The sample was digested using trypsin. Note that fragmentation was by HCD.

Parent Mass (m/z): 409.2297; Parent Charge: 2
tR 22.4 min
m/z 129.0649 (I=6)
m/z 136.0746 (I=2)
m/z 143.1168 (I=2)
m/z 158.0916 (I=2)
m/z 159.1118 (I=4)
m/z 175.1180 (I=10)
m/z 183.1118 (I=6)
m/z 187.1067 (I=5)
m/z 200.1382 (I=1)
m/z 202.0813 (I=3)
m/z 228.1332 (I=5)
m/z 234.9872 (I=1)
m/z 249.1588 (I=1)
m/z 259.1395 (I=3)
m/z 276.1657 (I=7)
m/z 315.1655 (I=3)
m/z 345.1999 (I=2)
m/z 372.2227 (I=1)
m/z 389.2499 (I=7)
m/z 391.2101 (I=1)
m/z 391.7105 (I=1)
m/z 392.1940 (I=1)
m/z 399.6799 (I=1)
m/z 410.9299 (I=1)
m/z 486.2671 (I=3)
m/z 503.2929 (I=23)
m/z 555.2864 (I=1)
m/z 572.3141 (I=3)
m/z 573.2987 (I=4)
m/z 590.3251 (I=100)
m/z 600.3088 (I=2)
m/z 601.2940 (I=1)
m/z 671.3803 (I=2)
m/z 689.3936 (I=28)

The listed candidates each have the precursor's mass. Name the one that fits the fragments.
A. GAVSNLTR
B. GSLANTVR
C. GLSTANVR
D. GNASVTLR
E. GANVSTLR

Answer: A
Tally of matched b and y ions: 10 for A, 1 for B, 1 for C, 2 for D and 5 for E.

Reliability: high, 99%
What each peak is: y5 at 590.3251, y6 at 689.3936, y4 at 503.2929, y1 at 175.1180, y3 at 389.2499, y2 at 276.1657, b2 at 129.0649, b3 at 228.1332, VS internal at 187.1067, VS-CO internal at 159.1118, y5-NH3 at 573.2987, y5-H2O at 572.3141, y2-NH3 at 259.1395, SN internal at 202.0813, b4 at 315.1655, y4-NH3 at 486.2671, y6-H2O at 671.3803, y6 2+ at 345.1999, y1-NH3 at 158.0916, y3-NH3 at 372.2227, a3 at 200.1382